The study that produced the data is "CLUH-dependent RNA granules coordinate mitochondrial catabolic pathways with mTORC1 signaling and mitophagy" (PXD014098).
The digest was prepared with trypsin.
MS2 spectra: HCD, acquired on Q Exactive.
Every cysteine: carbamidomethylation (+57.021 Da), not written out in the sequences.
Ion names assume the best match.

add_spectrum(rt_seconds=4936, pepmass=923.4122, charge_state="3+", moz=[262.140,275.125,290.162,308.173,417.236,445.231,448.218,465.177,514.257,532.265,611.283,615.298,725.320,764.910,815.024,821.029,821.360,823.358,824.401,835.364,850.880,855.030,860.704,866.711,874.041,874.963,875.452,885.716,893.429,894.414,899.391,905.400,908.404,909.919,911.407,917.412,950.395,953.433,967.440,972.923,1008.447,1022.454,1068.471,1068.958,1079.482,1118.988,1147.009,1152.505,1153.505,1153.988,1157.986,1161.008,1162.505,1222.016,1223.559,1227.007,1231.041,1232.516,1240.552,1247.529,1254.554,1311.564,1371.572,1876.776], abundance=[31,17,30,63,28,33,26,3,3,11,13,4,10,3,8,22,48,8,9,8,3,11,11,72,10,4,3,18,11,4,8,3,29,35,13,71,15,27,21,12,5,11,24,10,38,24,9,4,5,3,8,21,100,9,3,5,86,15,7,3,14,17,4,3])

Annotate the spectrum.
| m/z | ion |
|---|---|
| 262.140 | y2 |
| 275.125 | internal-HH |
| 290.162 | b3-H2O |
| 308.173 | b3 |
| 417.236 | a4 |
| 445.231 | b4 |
| 448.218 | y3 |
| 465.177 | internal-YWD |
| 514.257 | b5-H2O |
| 532.265 | b5 |
| 611.283 | y4 |
| 615.298 | b6-H2O |
| 725.320 | y5 |
| 821.029 | y21^3+ |
| 821.360 | y21^3+ 13C |
| 824.401 | y6 |
| 835.364 | b8 |
| 850.880 | b16^2+ |
| 866.711 | y22^3+ |
| 885.716 | y23^3+ |
| 899.391 | b17-H2O^2+ |
| 908.404 | b17^2+ |
| 909.919 | y15^2+ |
| 917.412 | precursor-H2O^3+ |
| 950.395 | b9 |
| 953.433 | y7 |
| 967.440 | y16^2+ |
| 972.923 | b18^2+ |
| 1022.454 | b19^2+ |
| 1068.471 | y8 |
| 1079.482 | b20^2+ |
| 1118.988 | y19^2+ |
| 1152.505 | b21-NH3^2+ |
| 1153.505 | y20-H2O^2+ |
| 1153.988 | y20-NH3^2+ |
| 1161.008 | b21^2+ |
| 1162.505 | y20^2+ |
| 1222.016 | y21-H2O^2+ |
| 1231.041 | y21^2+ |
| 1254.554 | y10 |
| 1311.564 | b23^2+ |

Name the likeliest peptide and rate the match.
IGHHSTSDDSSAYRSVDEVNYWDK
Posterior probability: 99%